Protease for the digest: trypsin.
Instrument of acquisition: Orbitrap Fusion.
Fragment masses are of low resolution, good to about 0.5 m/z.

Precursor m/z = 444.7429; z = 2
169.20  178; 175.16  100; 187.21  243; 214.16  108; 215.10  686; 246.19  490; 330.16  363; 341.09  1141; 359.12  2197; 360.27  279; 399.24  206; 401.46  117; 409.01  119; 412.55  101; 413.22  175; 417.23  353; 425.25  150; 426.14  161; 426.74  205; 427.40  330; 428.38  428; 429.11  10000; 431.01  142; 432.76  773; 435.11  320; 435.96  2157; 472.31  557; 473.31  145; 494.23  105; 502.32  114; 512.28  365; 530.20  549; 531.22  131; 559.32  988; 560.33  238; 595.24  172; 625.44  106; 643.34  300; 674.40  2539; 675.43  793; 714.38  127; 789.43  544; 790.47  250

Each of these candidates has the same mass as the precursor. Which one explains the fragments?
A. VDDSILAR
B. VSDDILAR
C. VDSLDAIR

Option A: VDDSILAR.

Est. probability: 0.99
Marked peaks: 175.16 -> y1, 246.19 -> y2, 359.12 -> y3, 472.31 -> y4, 559.32 -> y5, 674.40 -> y6, 789.43 -> y7, 215.10 -> b2, 330.16 -> b3, 417.23 -> b4, 530.20 -> b5, 643.34 -> b6, 714.38 -> b7, 341.09 -> y3-H2O, 399.24 -> b4-H2O, 512.28 -> b5-H2O, 187.21 -> a2, 435.96 -> precursor-H2O²⁺, 360.27 -> y3 iso1, 473.31 -> y4 iso1, 531.22 -> b5 iso1, 560.33 -> y5 iso1, 675.43 -> y6 iso1, 790.47 -> y7 iso1